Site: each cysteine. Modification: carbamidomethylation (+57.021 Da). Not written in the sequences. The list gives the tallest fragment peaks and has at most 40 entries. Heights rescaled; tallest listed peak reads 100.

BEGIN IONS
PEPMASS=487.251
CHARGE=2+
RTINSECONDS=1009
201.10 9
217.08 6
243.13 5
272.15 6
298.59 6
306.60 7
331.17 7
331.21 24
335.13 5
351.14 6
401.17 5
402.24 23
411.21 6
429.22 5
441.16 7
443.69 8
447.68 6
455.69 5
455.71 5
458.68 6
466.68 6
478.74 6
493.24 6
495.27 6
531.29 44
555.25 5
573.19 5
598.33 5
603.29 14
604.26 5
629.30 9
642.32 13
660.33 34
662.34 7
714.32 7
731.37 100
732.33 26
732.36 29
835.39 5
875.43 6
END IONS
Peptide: ELAEEAGVR
P(correct): 99%
Modified residues: none
Elemental formula: C40H68N12O16
Monoisotopic mass: 972.4876 Da
Intensity explained: 51%
Protein: Phosphohydrolase, MutT-nudix family (CCNA_00423, A0A0H3C5V5)
Species: Caulobacter vibrioides
Neutral mass: 972.487 Da
Stretches of unproven order: E1-L2, G7-R9
Labelled peaks:
243.13  b2
331.21  y3
401.17  AEEA internal
402.24  y4
478.74  p-17^2
531.29  y5
642.32  y6-18
660.33  y6
731.37  y7

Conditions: The specimen is from Caulobacter vibrioides NA1000. Recorded for this sample: strain: NA1000; medium: PYE. The peptides come from proteins digested with trypsin. The data come from timsTOF Pro.